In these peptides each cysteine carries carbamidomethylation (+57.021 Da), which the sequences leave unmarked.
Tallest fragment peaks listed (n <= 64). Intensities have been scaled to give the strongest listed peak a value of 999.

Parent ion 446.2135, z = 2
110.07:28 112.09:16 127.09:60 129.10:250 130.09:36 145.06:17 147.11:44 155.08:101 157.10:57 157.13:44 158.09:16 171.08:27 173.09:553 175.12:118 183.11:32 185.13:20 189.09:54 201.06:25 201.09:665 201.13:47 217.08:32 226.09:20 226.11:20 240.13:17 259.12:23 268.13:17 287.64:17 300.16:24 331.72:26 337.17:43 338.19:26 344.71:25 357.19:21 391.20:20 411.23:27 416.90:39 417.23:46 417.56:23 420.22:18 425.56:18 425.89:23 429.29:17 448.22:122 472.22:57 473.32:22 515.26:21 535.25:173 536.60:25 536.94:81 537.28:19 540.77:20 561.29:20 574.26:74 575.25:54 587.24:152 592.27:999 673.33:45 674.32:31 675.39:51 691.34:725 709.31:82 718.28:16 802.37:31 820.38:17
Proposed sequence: AEVGSGSER
Probability correct: 99%
Modifications: none
Monoisotopic mass: 890.4094 Da
Share of listed intensity explained: 75%
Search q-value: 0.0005
Protein match: Adenylate kinase isoenzyme 1 (AK1, A0A6J0TPN0)
Protein's organism: Pogona vitticeps
Ions assigned:
y1: 175.12
y3: 391.20
y4: 448.22
y5: 535.25
y5(2+): 268.13
y6: 592.27
y7: 691.34
y8: 820.38
b2: 201.09
b3: 300.16
y1-NH3: 158.09
y5-H2O(2+): 259.12
y6-H2O: 574.26
y6-NH3: 575.25
y6-H2O(2+): 287.64
y7-H2O: 673.33
y7-NH3: 674.32
y7-H2O(2+): 337.17
y8-H2O: 802.37
a2: 173.09
VG-CO internal: 129.10
GS internal: 145.06
VG internal: 157.10
SE-CO internal: 189.09
SE internal: 217.08
R-NH3 immonium: 112.09

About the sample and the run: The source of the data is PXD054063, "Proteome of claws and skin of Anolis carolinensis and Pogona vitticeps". The study's record names Anolis carolinensis and Pogona vitticeps. Sample details: material: back skin. Proteolytic enzyme: trypsin. The fragmentation method was HCD, and the measurements were made on Orbitrap Exploris 480.